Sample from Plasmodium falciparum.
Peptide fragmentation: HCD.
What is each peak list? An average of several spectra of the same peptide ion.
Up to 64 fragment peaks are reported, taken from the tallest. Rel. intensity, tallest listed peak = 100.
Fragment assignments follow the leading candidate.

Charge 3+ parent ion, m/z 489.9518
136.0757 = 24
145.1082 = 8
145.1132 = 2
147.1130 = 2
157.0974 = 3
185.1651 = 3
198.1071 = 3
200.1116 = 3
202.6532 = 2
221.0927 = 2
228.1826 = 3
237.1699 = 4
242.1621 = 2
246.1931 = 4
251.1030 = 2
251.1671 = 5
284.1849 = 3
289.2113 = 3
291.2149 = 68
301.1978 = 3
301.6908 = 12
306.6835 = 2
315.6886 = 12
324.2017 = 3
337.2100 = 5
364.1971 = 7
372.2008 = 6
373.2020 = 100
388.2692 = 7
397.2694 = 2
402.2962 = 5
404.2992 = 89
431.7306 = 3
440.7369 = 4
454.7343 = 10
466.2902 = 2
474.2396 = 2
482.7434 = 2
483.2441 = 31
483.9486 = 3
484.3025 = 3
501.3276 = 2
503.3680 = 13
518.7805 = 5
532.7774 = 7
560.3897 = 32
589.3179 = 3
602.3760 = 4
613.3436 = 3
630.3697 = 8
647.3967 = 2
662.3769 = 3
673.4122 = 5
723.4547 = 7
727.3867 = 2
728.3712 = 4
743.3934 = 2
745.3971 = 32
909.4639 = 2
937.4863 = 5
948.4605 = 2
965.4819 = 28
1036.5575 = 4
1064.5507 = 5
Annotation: 291.2149 y1, 404.2992 y2, 202.6532 y2 2+, 503.3680 y3, 560.3897 y4, 723.4547 y5, 501.3276 b3, 251.1671 b3 2+, 630.3697 b4, 315.6886 b4 2+, 745.3971 b5, 373.2020 b5 2+, 454.7343 b6 2+, 965.4819 b7, 483.2441 b7 2+, 1064.5507 b8, 532.7774 b8 2+, 589.3179 b9 2+, 518.7805 y8-H2O 2+, 397.2694 b2-NH3, 484.3025 b3-NH3, 242.1621 b3-H2O 2+, 613.3436 b4-NH3, 306.6835 b4-H2O 2+, 727.3867 b5-H2O, 728.3712 b5-NH3, 364.1971 b5-H2O 2+, 948.4605 b7-NH3, 474.2396 b7-H2O 2+, 602.3760 a4, 937.4863 a7, 1036.5575 a8, 483.9486 precursor-H2O 3+, 157.0974 int. GV, 221.0927 int. YG, 136.0757 imm Y, 145.1082 whole tag
Best match: (+144.10)-RLSEDYGVLK(+144.10)
Chance of being right: 0.99
Calculated mass: 1466.8337 Da; Cleavages seen: 7 of 9; Residues the ladder does not order: R1-S3